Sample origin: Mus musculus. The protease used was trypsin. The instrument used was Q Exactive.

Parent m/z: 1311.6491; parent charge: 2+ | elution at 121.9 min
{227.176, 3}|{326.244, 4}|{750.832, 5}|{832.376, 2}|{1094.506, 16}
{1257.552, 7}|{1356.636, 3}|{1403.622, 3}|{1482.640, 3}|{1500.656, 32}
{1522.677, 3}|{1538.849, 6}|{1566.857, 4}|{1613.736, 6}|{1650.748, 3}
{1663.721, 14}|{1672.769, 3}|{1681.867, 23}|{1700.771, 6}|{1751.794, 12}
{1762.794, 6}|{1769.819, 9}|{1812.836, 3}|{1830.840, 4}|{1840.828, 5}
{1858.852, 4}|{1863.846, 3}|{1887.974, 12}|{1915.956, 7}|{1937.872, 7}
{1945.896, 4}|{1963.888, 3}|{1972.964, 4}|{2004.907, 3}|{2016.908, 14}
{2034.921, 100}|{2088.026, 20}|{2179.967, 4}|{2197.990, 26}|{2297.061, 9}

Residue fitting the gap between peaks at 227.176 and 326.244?
Taking the difference yields 99.068, in agreement with valine (V), residue mass 99.068.

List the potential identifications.
LLVVYPWTQRYFDSFGDLSSASA
Confidence: 0.99

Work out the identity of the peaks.
y18 2034.921, y19 2197.990, b13 1681.867, b17 2088.026, y18-H2O 2016.908, a15 1887.974, y16 1751.794, y20 2297.061, y17 1937.872, b15 1915.956, a12 1538.849, y19-H2O 2179.967, b3 326.244, b12 1566.857, y14 1522.677, b2 227.176, y15 1650.748

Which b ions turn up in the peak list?
b2, b3, b12, b13, b15 and b17.

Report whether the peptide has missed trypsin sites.
1 altogether: after R10.

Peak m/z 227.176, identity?
Peak m/z 227.176 -> b2: the first 2 residues (LL), charge 1+.